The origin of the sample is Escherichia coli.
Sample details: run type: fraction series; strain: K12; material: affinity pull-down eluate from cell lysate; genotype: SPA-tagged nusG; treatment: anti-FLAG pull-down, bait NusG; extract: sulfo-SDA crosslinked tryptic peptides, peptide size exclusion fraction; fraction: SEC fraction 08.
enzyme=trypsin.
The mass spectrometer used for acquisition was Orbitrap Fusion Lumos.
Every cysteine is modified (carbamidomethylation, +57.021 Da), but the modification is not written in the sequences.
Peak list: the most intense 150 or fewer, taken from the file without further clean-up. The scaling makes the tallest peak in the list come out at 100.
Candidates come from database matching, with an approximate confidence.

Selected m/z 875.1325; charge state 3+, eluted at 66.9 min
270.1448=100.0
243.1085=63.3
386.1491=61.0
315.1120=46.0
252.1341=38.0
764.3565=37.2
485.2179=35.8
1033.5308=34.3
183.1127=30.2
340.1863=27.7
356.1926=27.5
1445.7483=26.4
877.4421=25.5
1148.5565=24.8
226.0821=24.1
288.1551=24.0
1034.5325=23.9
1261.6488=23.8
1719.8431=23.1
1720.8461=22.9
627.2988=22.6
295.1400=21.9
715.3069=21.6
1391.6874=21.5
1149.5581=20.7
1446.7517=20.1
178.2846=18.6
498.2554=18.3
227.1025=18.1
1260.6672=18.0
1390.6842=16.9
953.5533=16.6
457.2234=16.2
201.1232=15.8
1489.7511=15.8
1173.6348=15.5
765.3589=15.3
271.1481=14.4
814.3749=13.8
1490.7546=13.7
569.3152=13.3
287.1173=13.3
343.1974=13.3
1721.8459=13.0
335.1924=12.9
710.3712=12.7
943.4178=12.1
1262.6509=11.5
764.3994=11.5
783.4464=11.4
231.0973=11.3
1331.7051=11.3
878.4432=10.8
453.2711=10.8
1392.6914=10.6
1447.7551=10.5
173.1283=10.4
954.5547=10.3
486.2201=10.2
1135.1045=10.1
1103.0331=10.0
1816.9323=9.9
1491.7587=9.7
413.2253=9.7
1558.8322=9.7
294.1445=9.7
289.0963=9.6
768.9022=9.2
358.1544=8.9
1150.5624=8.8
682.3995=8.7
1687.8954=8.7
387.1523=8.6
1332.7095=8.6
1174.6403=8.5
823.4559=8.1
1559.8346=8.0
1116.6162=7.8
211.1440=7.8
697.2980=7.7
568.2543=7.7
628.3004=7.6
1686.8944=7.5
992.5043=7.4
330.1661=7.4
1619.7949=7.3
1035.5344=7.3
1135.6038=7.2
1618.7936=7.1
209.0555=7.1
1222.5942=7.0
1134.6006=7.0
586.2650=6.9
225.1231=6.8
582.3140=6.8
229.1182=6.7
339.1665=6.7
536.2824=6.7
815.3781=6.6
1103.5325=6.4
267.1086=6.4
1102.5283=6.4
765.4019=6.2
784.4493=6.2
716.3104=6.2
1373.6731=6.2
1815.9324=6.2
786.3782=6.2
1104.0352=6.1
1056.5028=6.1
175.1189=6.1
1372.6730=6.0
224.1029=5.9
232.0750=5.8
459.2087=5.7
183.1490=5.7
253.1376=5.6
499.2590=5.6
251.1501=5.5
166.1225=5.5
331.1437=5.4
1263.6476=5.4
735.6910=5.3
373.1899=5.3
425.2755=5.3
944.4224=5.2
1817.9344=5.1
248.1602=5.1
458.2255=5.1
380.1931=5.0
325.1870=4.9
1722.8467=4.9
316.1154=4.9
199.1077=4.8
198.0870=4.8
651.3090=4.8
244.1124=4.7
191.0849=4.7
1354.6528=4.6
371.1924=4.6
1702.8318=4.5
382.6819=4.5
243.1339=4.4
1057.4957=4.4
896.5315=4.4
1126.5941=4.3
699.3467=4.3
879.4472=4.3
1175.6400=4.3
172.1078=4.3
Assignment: NQLPELIEQINASGYGLTLGVHTR (firm, 99%)
Mods: none | Share of listed intensity explained: 28% | Bond coverage: 17 of 23 | From protein: Bifunctional protein PutA (putA, P09546) | Protein positions: 1032-1055 | Precursor neutral mass: 2622.376 Da | Residues whose order the peaks leave open: N1-Q2, P4-I7, G20-V21, H22-T23
Labelled peaks: y1 175.1189; y3 413.2253; y5 569.3152; y6 682.3995; y7 783.4464; y8 896.5315; y9 953.5533; y10 1116.6162; y11 1173.6348; y12 1260.6672; y13 1331.7051; y14 1445.7483; y15 1558.8322; y16 1686.8944; y17 1815.9324; y21^2 1134.6006; b2 243.1085; b3 356.1926; b2-17 226.0821; b3-17 339.1665; b14-18 1489.7511; int. LPE 340.1863; int. IEQ 371.1924; int. LPEL 453.2711; int. PELIE 582.3140; int. PELIEQ 710.3712; b2 M+1 244.1124; y7 M+1 784.4493; y9 M+1 954.5547; y21^2 M+1 1135.1045; y21^2 M+2 1135.6038; y11 M+1 1174.6403; y11 M+2 1175.6400; y13 M+1 1332.7095; y14 M+1 1446.7517; y14 M+2 1447.7551; b14-18 M+1 1490.7546; b14-18 M+2 1491.7587; y15 M+1 1559.8346; y16 M+1 1687.8954; y17 M+1 1816.9323; y17 M+2 1817.9344